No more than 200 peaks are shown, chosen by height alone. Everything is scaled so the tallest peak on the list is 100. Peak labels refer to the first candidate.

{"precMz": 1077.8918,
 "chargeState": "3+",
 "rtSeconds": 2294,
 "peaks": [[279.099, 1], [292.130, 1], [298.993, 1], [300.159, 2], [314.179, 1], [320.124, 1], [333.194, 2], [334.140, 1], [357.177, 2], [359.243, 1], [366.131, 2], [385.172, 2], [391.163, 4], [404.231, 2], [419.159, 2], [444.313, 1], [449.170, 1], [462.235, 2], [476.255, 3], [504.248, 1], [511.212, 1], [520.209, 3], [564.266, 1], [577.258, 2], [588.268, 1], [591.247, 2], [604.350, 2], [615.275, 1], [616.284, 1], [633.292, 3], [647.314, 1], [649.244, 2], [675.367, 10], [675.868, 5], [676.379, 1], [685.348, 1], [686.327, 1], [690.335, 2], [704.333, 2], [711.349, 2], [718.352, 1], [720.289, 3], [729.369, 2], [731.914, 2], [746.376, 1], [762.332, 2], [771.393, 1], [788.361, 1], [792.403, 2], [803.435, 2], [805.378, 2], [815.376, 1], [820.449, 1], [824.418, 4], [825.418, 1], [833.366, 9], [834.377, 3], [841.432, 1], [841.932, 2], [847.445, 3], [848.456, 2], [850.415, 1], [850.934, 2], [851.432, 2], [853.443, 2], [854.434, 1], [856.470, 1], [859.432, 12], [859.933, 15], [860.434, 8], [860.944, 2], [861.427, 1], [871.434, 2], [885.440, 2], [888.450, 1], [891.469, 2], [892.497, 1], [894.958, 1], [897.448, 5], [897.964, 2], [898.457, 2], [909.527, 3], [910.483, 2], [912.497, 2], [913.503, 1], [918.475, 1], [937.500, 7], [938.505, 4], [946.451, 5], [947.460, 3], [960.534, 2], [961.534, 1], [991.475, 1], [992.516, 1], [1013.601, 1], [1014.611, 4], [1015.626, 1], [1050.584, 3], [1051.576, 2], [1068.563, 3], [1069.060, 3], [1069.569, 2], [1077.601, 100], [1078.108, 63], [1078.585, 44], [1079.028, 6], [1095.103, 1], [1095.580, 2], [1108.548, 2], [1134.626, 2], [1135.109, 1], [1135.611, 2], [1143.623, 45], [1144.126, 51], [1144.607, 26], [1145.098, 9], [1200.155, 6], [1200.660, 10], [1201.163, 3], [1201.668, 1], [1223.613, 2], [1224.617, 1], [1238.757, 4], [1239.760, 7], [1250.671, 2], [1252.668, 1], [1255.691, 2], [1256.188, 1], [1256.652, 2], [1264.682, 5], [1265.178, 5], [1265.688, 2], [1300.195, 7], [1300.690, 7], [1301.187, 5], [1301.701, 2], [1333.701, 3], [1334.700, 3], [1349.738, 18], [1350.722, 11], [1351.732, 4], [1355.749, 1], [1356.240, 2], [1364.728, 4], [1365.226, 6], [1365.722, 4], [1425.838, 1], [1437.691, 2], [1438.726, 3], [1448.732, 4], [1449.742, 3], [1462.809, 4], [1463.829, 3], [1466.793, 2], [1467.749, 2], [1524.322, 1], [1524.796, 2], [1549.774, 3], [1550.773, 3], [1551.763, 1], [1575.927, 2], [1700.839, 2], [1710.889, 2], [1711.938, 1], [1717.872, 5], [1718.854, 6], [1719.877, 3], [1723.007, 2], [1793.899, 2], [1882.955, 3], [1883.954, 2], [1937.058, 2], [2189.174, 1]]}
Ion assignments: 300.159 = b3 | 320.124 = int(DGF) | 334.140 = int(GFE) | 357.177 = b4 | 359.243 = y3 | 449.170 = int(DGFE) | 476.255 = a5 | 504.248 = b5 | 564.266 = int(PPMTH) | 615.275 = b6-H2O | 633.292 = b6 | 675.367 = y14^2+ | 675.868 = y14^2+ isotope | 686.327 = b7-H2O | 704.333 = b7 | 731.914 = y15^2+ | 805.378 = a8 | 815.376 = b8-H2O | 833.366 = b8 | 834.377 = b8 isotope | 885.440 = b16^2+ | 892.497 = y9-NH3 | 909.527 = y9 | 946.451 = b9 | 947.460 = b9 isotope | 1095.103 = y21^2+ | 1134.626 = y22-H2O^2+ | 1135.109 = y22-NH3^2+ | 1135.611 = y22-NH3^2+ isotope | 1143.623 = y22^2+ | 1144.126 = y22^2+ isotope | 1200.155 = y23^2+ | 1200.660 = y23^2+ isotope | 1201.163 = y23^2+ 2nd isotope | 1201.668 = y23^2+ 3rd isotope | 1252.668 = y13 | 1255.691 = y24-H2O^2+ | 1256.188 = y24-H2O^2+ isotope | 1264.682 = y24^2+ | 1265.178 = y24^2+ isotope | 1265.688 = y24^2+ 2nd isotope | 1300.195 = y25^2+ | 1300.690 = y25^2+ isotope | 1301.187 = y25^2+ 2nd isotope | 1349.738 = y14 | 1364.728 = y26^2+ | 1365.226 = y26^2+ isotope | 1365.722 = y26^2+ 2nd isotope | 1462.809 = y15 | 1466.793 = y28^2+ | 1575.927 = y16 | 1723.007 = y17 | 1882.955 = b17 | 1883.954 = b17 isotope | 2189.174 = y21
Rank 1: AIDGFEAELPPMTHFILPGGTQAASALHLAR [high, 90%]
Elemental formula: C146H227N39O42S; Monoisotopic mass: 3230.6547 Da; Precursor error: -0.3 ppm; Share of listed intensity explained: 35%; Cleavages seen: 15 of 30; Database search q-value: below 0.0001

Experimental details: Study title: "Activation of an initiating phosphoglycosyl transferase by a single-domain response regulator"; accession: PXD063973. Species sampled: Myxococcus xanthus DK 1622. The sample was digested using trypsin. Instrument: Orbitrap Exploris 480; fragmentation: HCD.